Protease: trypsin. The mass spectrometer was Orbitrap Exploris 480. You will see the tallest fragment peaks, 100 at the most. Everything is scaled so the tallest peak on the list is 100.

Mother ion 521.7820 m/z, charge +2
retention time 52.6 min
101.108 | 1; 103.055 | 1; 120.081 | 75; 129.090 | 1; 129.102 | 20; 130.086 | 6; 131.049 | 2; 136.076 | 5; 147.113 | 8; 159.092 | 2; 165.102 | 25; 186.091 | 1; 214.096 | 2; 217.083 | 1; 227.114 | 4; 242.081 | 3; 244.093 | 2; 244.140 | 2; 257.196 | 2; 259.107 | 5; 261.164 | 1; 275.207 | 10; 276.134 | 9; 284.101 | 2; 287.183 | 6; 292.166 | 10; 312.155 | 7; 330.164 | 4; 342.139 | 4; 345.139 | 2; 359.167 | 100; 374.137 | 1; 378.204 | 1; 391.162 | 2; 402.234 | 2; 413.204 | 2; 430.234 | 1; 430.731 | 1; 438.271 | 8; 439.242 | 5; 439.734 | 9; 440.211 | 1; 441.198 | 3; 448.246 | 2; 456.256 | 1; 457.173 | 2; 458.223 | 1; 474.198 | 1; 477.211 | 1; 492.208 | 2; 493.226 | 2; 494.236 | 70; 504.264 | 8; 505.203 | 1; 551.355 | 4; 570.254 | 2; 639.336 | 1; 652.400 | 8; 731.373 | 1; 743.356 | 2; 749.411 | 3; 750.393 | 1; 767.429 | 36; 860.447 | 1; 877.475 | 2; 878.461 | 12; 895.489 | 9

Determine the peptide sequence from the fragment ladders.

The 2+ precursor ion, m/z 521.7820, has neutral mass 1041.549 Da.

Start at 19.018 (water plus a proton) and follow the y series from the C-terminus:
y1 147.113: +128.095 = K
y2 275.207: +128.094 = K
y3 438.271: +163.064 = Y
y4 551.355: +113.084 = L/I
y5 652.400: +101.045 = T
y6 767.429: +115.029 = D
y7 895.489: +128.060 = Q
Whole peptide (MH+) minus the last y ion: 147.07 = F

b ions read from the N-terminal end; the starting point is a proton (1.007):
b2 276.134: +275.127 = a gap that may be F + Q, or K + M(+15.99) (this step gives no order)
b3 391.162: +115.028 = D
b4 492.208: +101.046 = T

The matching sequence is FQDTLYKK, which has a calculated mass of 1041.549 Da. The masses do not tell L from I, so that choice is not read from the ladders.

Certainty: 0.99
Fragment matches:
imm(K)	101.108
imm(F)	120.081
y1-H2O	129.102
y1-NH3	130.086
imm(Y)	136.076
y1	147.113
internal DT	217.083
internal QD	244.093
y2-H2O	257.196
b2-NH3	259.107
y2	275.207
b2	276.134
internal YK	292.166
internal DTL-H2O	312.155
internal DTL	330.164
internal QDT	345.139
b3-NH3	374.137
internal TLY	378.204
b3	391.162
y3	438.271
y7-H2O++	439.242
y7-NH3++	439.734
b7-NH3++	440.211
y7++	448.246
internal QDTL	458.223
b4-H2O	474.198
b4	492.208
internal DTLY	493.226
y4	551.355
y5	652.400
y6	767.429
y7-H2O	877.475
y7-NH3	878.461
y7	895.489